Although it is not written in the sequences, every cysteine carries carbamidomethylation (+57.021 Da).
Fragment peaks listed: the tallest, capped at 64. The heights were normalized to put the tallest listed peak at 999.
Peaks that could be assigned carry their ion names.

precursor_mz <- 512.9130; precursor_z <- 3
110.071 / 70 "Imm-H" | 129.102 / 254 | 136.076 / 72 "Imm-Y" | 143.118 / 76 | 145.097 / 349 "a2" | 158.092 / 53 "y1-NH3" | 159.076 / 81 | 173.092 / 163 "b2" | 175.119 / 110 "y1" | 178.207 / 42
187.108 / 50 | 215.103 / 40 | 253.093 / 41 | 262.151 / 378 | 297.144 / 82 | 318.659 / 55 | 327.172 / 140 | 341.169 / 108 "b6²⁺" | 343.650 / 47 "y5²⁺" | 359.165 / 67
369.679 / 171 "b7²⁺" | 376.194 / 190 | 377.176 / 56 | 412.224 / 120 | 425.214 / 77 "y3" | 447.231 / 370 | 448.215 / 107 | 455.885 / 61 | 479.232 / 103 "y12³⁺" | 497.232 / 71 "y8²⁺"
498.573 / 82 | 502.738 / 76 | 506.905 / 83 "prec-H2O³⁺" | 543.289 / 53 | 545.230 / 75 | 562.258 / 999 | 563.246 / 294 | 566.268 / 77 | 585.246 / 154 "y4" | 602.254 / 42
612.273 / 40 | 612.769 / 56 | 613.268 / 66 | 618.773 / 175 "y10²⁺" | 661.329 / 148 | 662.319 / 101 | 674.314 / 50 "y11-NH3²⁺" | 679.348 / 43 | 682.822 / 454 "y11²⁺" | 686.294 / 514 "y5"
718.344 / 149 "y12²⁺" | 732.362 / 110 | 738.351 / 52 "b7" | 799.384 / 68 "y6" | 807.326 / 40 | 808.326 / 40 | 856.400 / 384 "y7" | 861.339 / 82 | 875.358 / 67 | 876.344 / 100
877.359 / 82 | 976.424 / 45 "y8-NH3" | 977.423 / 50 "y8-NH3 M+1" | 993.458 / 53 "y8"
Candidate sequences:
  TAKNEHGITCSYR 99%
Modified residues: only the fixed ones
Chemical formula: C63H101N21O22S
Calculated mass: 1535.7151 Da
Mass error: +1.4 ppm
Order taken from the database: N4-E5, S11-Y12

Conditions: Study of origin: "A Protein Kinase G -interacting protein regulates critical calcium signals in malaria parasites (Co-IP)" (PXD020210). Species of origin: Plasmodium berghei anka. Experimental condition: strain: ANKA; material: gametocytes; extract: anti-HA co-immunoprecipitation.